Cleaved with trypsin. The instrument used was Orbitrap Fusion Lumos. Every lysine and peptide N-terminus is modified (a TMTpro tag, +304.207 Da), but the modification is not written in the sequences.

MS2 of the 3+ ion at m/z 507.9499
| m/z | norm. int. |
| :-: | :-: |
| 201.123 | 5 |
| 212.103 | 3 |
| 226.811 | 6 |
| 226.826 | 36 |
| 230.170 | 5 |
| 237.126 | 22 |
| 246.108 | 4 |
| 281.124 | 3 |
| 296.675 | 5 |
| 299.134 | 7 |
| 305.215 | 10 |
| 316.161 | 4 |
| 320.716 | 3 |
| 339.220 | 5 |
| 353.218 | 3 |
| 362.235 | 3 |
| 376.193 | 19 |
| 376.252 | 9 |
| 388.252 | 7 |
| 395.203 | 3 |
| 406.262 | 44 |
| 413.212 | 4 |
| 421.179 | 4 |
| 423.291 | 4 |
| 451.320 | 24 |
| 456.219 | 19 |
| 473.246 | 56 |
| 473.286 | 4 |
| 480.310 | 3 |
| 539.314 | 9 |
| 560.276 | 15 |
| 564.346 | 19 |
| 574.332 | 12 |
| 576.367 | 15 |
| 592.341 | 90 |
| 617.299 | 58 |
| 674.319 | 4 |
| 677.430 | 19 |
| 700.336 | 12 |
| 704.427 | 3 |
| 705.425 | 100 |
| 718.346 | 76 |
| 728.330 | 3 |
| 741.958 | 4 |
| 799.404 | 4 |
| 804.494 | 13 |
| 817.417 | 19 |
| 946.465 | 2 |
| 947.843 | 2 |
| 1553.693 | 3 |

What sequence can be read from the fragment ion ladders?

The precursor at m/z 507.9499, charge 3+, has a neutral mass of 1520.828 Da.

The y series is read from the C-terminus and starts from water plus a proton (19.018):
y(n) 376.193: +357.175 = an unresolved gap
y(n) 473.246: +97.053 = P
y(n) 560.276: +87.030 = S
y(n) 617.299: +57.023 = G
y(n) 718.346: +101.047 = T
y(n) 817.417: +99.071 = V
From the last y ion to the whole peptide (MH+): 704.42 = an unresolved gap

b ions in order from the N-terminus, measured from a proton (1.007):
b1 406.262: +405.255 = T with the terminal +304.21
b2 592.341: +186.079 = W
b3 705.425: +113.084 = L/I
b4 804.494: +99.069 = V

So far the sequence reads TWLVTGSP{357.175}, with masses in place of the unread parts. Mass does not tell L from I, so L stands for either.

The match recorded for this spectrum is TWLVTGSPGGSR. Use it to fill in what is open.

GGSR weighs 357.176, for the gap of 357.175.
Calculated mass 1520.827 Da; observed 1520.828 Da.

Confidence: firm
Fragment annotation: y4 = 376.19 | y5 = 473.25 | y5(2+) = 237.13 | y6 = 560.28 | y7 = 617.30 | y8 = 718.35 | y9 = 817.42 | b1 = 406.26 | b2 = 592.34 | b3 = 705.43 | b4 = 804.49 | y5-NH3 = 456.22 | y8-H2O = 700.34 | y9-H2O = 799.40 | b2-H2O = 574.33 | a2 = 564.35 | a3 = 677.43 | int VT = 201.12 | int PGG = 212.10 | int TGS = 246.11 | int GSPG = 299.13 | cleaved tag = 305.22